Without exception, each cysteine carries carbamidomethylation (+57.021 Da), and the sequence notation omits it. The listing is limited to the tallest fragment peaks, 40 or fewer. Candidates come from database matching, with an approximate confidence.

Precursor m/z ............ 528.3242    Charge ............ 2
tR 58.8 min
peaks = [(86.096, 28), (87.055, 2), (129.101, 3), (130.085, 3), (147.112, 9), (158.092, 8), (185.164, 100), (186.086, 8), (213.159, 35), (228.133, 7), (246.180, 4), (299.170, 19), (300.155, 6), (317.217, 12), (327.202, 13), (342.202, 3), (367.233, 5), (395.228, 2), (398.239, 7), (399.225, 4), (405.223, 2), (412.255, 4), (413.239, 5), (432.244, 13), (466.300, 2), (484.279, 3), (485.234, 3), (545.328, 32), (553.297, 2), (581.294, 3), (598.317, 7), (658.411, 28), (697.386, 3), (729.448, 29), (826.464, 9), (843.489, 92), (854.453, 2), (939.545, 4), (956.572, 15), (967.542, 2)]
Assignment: VLNAILDAVK, very strong
Modifications: none; Formula: C48H86N12O14; Share of listed intensity explained: 93%; From protein: Hydrogenase maturation factor HypA (hypA, Q6M0H0); Position in protein: 10-19; Precursor neutral mass: 1054.634 Da; Order not shown by the fragments: none
Fragment assignments:
86.096  imm L/I
87.055  imm N
129.101  y1-H2O
130.085  y1-NH3
147.112  y1
158.092  NA-CO internal
185.164  a2
186.086  NA internal
213.159  b2
228.133  LN internal
246.180  y2
299.170  LNA internal
300.155  LDA internal
317.217  y3
327.202  b3
342.202  ILD internal
398.239  b4
399.225  LDAV internal
412.255  LNAI internal
413.239  y8-H2O^2+
432.244  y4
545.328  y5
658.411  y6
729.448  y7
826.464  y8-NH3
843.489  y8
939.545  y9-NH3
956.572  y9

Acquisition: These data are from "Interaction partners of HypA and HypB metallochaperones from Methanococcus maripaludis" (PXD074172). Sample species: Methanococcus maripaludis. Digestion was done with trypsin. Spectra from Orbitrap Fusion Lumos.